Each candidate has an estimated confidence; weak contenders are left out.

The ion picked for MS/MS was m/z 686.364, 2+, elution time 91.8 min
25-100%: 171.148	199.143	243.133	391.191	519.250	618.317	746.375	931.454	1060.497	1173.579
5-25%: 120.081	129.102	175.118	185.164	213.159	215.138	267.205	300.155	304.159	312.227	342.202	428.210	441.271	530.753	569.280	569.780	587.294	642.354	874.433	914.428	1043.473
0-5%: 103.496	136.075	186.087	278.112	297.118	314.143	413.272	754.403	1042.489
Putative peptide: VVLEGQQVQSER
P(correct): 0.99
PTMs: none; Intensity explained: 93%; Bond coverage: 10 of 11; Measured neutral mass: 1370.713 Da; Residues whose order the peaks leave open: none
Fragment assignments: 171.148 a2; 175.118 y1; 185.164 int. VL-CO; 186.087 int. GQ; 199.143 b2; 213.159 int. VL; 215.138 int. LE-CO; 243.133 int. LE; 300.155 int. LEG; 304.159 y2; 312.227 b3; 314.143 int. GQQ; 342.202 int. VLE; 391.191 y3; 413.272 a4; 428.210 int. LEGQ; 441.271 b4; 519.250 y4; 530.753 y9^2; 587.294 y10^2; 618.317 y5; 746.375 y6; 754.403 b7; 874.433 y7; 914.428 y8-NH3; 931.454 y8; 1042.489 y9-H2O; 1043.473 y9-NH3; 1060.497 y9; 1173.579 y10

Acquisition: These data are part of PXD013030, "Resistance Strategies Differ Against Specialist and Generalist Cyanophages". Conditions of this sample: organism: Synechococcus; treatment: cyanophage infection. Protease used: trypsin. MS/MS on Q Exactive, fragmentation by HCD.